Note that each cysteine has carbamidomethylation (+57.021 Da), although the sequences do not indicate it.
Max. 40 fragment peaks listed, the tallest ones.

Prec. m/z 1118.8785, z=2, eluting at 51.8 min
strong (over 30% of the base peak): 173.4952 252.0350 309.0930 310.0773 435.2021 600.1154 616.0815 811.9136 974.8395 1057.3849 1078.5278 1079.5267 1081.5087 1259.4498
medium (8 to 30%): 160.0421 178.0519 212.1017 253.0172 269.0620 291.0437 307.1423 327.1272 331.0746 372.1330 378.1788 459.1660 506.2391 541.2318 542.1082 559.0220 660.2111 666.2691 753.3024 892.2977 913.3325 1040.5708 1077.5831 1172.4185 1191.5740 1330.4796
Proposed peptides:
1) [Acetyl]-MDPNCSCASDGSCSCAGACK (confidence 99%)
Modifications: acetylation on the N-terminus; Chemical formula: C80H129N27O36S6; Theoretical neutral mass: 2235.7418 Da; Precursor error: +0.3 ppm; Share of listed intensity explained: 32%; Cleavages seen: 13 of 19; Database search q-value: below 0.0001; Protein match: Metallothionein-2 (Mt2, P02798); Taxon: Mus musculus
Matched peaks:
ion	m/z
y2	307.1423
y3	378.1788
y4	435.2021
y5	506.2391
y6	666.2691
y7	753.3024
y8	913.3325
y10	1057.3849
y11	1172.4185
y12	1259.4498
y13	1330.4796
y18^2+	974.8395
b5	660.2111
internal DPN	327.1272
internal PNC	372.1330
internal PNCS	459.1660

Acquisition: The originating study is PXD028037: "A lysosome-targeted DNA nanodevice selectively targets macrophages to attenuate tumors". Organism(s): Mus musculus. Proteolytic enzyme: trypsin. The measurements used Orbitrap Fusion Lumos as the mass spectrometer and HCD for fragmentation.